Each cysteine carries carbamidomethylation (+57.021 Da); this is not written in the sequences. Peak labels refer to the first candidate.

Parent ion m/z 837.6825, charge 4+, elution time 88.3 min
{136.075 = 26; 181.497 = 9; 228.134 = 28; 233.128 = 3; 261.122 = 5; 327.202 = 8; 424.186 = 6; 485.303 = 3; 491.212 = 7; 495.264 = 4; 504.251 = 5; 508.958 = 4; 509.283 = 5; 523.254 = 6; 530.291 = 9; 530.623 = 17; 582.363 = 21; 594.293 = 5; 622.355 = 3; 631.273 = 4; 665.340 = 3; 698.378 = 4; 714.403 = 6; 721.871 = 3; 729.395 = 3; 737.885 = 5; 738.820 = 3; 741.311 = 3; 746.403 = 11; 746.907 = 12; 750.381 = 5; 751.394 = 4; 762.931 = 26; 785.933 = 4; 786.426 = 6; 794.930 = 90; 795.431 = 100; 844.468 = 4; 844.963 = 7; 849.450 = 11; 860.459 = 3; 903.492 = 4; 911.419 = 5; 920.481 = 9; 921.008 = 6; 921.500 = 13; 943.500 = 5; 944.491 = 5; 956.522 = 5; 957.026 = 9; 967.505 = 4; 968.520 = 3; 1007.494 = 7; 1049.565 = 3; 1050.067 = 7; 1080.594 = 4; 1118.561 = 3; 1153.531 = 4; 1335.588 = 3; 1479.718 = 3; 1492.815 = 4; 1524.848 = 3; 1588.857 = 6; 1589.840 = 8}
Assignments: {"y15++ 13C": 795.431, "y15++": 794.930, "b2": 228.134, "y15-CH4SO++": 762.931, "imm. Y": 136.075, "y5": 582.363, "y15+++ 13C": 530.623, "y14++ 13C": 746.907, "y14++": 746.403, "b7": 849.450, "b8": 920.481, "y15+++": 530.291, "b3": 327.202, "PTYE internal": 491.212, "y16++ 13C": 844.963, "PYY internal": 424.186, "y14-CH4SO++": 714.403, "y15-NH3++": 786.426, "VPYY internal": 523.254, "y15": 1588.857, "PYYVA internal": 594.293, "b6": 750.381, "PY internal": 261.122, "y14-NH3++": 737.885, "y8": 967.505, "y15-H2O++": 785.933, "y9": 1080.594, "y16++": 844.468, "y6": 729.395, "y15-CH4SO": 1524.848, "PY-CO internal": 233.128, "PTYESY internal": 741.311, "b13-H2O": 1479.718, "y4": 485.303}
ID: INVPYYVAPTYESYVPPGGTVITHM[+15.9949]PPQIK
Confidence: fairly high
Modified residues: oxidation on M25
Error: +1.8 ppm
Intensity explained: 76%
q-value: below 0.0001
From protein: Uncharacterized protein (TGME49_236950, A0A125YVX5)
Residues: 72-101
Stretches of unproven order: I1-N2, P4-Y6, P9-Y14, P17-V21, T23-H24, P27-K30

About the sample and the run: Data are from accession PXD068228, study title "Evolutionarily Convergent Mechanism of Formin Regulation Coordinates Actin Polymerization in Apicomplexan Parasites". Sample source (organism): Toxoplasma gondii ME49. Conditions of this sample: strain: ME49; extract: in-gel tryptic digest. Proteolytic enzyme: trypsin. Analysis was carried out on Orbitrap Eclipse.